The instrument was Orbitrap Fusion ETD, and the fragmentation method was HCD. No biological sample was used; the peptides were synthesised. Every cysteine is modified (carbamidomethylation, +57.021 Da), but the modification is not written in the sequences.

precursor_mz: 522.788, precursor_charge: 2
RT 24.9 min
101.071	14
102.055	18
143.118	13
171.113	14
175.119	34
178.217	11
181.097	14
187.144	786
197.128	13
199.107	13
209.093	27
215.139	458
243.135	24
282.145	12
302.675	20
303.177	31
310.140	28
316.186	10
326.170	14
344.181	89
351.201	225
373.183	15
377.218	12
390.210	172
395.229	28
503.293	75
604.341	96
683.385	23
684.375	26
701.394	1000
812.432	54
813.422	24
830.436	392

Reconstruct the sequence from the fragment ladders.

For the precursor at m/z 522.788 in charge state 2+, the neutral mass is 1043.561 Da.

Here is the y series, read from the C-terminus and starting from water plus a proton (19.018):
y1 175.119: +156.101 = R
y2 303.177: +128.058 = Q
y3 390.210: +87.033 = S
y4 503.293: +113.083 = L/I
y5 604.341: +101.048 = T
y6 701.394: +97.053 = P
y7 830.436: +129.042 = E
End of the y ladder to MH+: 214.13 = perhaps L/I + T (order unknown)

From the N-terminus, the b series, with one proton (1.007) as its origin:
b2 215.139: +214.132 = perhaps L/I + T (order unknown)
b3 344.181: +129.042 = E

So far the sequence reads (214.132 Da)EPTLSQR, with masses in place of the unread parts. Leu and Ile weigh the same, so both are written L.

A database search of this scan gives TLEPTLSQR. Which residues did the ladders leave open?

The gap of 214.132 is TL, calculated 214.132.
Whole peptide: calculated 1043.561 Da, measured 1043.561.

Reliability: 99%
Fragment annotation: 701.394 y6, 187.144 a2, 215.139 b2, 830.436 y7, 351.201 y6^2+, 390.210 y3, 604.341 y5, 344.181 b3, 503.293 y4, 812.432 y7-H2O, 175.119 y1, 303.177 y2, 813.422 y7-H2O isotope, 243.135 LE internal, 683.385 y6-H2O, 302.675 y5^2+, 102.055 imm E, 373.183 y3-NH3, 181.097 PT-H2O internal, 171.113 PT-CO internal, 101.071 imm Q, 326.170 b3-H2O, 197.128 b2-H2O, 199.107 PT internal, 316.186 a3